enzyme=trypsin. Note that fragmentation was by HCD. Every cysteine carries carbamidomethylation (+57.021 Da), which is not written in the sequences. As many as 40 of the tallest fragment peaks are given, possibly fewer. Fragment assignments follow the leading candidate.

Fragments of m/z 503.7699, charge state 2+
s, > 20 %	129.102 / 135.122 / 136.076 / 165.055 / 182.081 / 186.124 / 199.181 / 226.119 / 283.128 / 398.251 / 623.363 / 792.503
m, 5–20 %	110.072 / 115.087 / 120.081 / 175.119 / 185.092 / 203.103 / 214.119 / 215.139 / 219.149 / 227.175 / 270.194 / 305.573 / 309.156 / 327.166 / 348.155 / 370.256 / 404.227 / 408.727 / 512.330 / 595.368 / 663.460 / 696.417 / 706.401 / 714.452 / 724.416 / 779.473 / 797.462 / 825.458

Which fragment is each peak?
y1 +Y = 182.081, y2 +T = 283.128, b2 +RL = 270.194, b3 +Q = 398.251, b5 +PQ = 623.363, b6 +T = 724.416, b7 +T = 825.458, b6-H2O = 706.401, b7-H2O^2 = 404.227, a3 = 370.256, a5 = 595.368, a6 = 696.417, a7 = 797.462, int(TT-H2O) = 185.092, int(TT) = 203.103, int(QP) = 226.119, int(PQT-H2O) = 309.156, int(PQT) = 327.166, immonium Y = 136.076

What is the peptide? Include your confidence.
1) RLQPQTTY: 98%

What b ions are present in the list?
b2, b3, b5, b6 and b7.

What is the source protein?
Collagen alpha-1(XII) chain (Col12a1, Q60847), residues 1054 to 1061.

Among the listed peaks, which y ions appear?
y1 and y2.